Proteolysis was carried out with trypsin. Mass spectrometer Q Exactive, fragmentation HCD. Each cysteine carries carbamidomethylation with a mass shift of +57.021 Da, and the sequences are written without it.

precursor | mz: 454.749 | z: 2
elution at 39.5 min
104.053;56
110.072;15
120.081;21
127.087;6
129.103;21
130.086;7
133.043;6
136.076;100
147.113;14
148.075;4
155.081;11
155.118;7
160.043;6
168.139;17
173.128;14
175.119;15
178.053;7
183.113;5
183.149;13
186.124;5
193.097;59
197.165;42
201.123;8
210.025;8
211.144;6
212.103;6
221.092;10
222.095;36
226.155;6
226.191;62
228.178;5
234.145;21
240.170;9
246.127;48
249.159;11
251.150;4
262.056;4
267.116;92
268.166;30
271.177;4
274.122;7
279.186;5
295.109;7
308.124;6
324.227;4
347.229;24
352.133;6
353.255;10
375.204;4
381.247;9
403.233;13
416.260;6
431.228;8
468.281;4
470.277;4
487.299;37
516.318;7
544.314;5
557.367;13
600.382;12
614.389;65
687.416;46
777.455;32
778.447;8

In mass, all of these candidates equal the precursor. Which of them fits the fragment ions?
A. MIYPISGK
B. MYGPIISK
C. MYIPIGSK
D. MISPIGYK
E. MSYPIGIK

B; MYGPIISK. How many b and y ions match? 3 for A, 9 for B, 6 for C, 2 for D and 2 for E.

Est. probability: 99%
Peak annotations: y1 = 147.113; y2 = 234.145; y3 = 347.229; y5 = 557.367; y5++ = 279.186; y6 = 614.389; y7 = 777.455; b2 = 295.109; b3 = 352.133; y1-H2O = 129.103; y1-NH3 = 130.086; a2 = 267.116; internal GPI = 268.166; internal PII = 324.227; internal GPII = 381.247; internal YGPI = 431.228; imm M = 104.053; imm Y = 136.076
Further peaks fit a co-eluting peptide: GYSLAQIR (2+), giving y1 = 175.119; b2 = 221.092; b3 = 308.124; y3 = 416.260; y4 = 487.299; y5 = 600.382; y6 = 687.416